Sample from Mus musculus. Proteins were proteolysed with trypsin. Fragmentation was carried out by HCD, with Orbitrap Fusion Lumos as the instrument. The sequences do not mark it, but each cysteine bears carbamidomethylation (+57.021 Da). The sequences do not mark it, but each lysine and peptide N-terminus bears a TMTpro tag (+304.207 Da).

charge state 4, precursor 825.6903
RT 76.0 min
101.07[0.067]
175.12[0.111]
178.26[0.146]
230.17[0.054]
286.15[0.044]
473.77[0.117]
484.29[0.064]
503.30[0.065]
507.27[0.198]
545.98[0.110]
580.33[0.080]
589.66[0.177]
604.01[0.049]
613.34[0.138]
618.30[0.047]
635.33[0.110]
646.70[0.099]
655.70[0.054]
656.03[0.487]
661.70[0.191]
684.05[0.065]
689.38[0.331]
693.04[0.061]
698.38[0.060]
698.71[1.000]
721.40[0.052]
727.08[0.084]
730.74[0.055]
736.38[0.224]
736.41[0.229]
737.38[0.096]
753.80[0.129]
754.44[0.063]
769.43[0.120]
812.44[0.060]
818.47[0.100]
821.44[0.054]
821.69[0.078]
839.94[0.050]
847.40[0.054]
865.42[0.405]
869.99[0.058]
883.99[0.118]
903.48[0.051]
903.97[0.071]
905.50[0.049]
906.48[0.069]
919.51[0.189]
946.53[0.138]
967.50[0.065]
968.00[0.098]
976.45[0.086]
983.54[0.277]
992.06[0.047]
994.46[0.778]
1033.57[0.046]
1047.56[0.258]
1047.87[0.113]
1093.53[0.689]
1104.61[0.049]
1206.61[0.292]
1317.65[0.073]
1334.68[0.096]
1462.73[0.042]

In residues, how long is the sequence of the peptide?
It has 22 residues.

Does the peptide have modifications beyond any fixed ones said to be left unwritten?
Negative.

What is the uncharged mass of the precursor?
3298.732 Da, the result of (m/z minus 1.00728) times 4.

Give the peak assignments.
y1+ 175.12; y4+ 507.27; y5+ 635.33; y7+ 865.42; y8+ 994.46; y9+ 1093.53; y10+ 1206.61; y11+ 1334.68; y12+ 1462.73; b5+ 946.53; b5++ 473.77; b7++ 754.44; b7+++ 503.30; b8++ 818.47; b8+++ 545.98; b9++ 883.99; b9+++ 589.66; b10++ 919.51; b10+++ 613.34; b11++ 983.54; b11+++ 656.03; b12++ 1047.56; b12+++ 698.71; b13+++ 736.41; b14+++ 769.43; b15+++ 812.44; y2-NH3+ 286.15; y5-NH3+ 618.30; y7-H2O+ 847.40; y8-H2O+ 976.45; y11-NH3+ 1317.65; p-NH3++++ 821.44; Q immonium 101.07; p-NH3++++ isotope 821.69

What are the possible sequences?
RLQEDKEQMAQQLVEETQGFQR 0.99